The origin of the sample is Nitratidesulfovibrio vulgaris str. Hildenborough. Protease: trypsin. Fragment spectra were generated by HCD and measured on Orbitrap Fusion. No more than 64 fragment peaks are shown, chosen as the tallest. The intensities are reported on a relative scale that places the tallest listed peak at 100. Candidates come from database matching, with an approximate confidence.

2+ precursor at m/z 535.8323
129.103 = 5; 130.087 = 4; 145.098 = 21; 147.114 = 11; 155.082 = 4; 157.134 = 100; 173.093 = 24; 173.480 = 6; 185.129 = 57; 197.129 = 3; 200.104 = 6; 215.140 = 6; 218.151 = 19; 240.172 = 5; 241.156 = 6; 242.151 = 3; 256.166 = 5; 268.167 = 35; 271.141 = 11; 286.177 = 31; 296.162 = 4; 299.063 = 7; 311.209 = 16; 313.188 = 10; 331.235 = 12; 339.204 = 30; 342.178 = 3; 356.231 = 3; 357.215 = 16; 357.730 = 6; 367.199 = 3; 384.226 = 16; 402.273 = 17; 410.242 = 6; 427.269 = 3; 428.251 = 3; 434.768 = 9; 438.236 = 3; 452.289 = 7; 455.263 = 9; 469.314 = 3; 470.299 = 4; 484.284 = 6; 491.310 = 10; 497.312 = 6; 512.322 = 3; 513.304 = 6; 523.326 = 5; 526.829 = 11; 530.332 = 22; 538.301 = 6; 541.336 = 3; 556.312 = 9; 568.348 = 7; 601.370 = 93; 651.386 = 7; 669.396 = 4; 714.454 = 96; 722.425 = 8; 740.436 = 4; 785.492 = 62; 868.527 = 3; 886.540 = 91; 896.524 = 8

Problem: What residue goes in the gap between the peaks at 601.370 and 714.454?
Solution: For a gap of 113.084, the match is leucine or isoleucine (L/I), with residue mass 113.084.

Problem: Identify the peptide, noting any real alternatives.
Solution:
1. ALTALAQALAK - 99%

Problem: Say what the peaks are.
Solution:
147.114	y1
218.151	y2
331.235	y3
402.273	y4
530.332	y5
601.370	y6
714.454	y7
357.730	y7(2+)
785.492	y8
886.540	y9
185.129	b2
286.177	b3
357.215	b4
470.299	b5
541.336	b6
669.396	b7
740.436	b8
129.103	y1-H2O
130.087	y1-NH3
513.304	y5-NH3
868.527	y9-H2O
434.768	y9-H2O(2+)
491.310	y10-H2O(2+)
268.167	b3-H2O
339.204	b4-H2O
452.289	b5-H2O
523.326	b6-H2O
651.386	b7-H2O
722.425	b8-H2O
157.134	a2
526.829	prec-H2O(2+)
145.098	internal-TA-CO
155.082	internal-TA-H2O
173.093	internal-TA
197.129	internal-LT-H2O
200.104	internal-AQ
215.140	internal-LT
256.166	internal-ALA
271.141	internal-AQA
313.188	internal-LAQ
384.226	internal-ALAQ

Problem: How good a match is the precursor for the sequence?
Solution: Since the calculated m/z is 535.8320, the error works out to +0.5 ppm.

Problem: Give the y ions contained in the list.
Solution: y1, y2, y3, y4, y5, y6, y7, y8 and y9.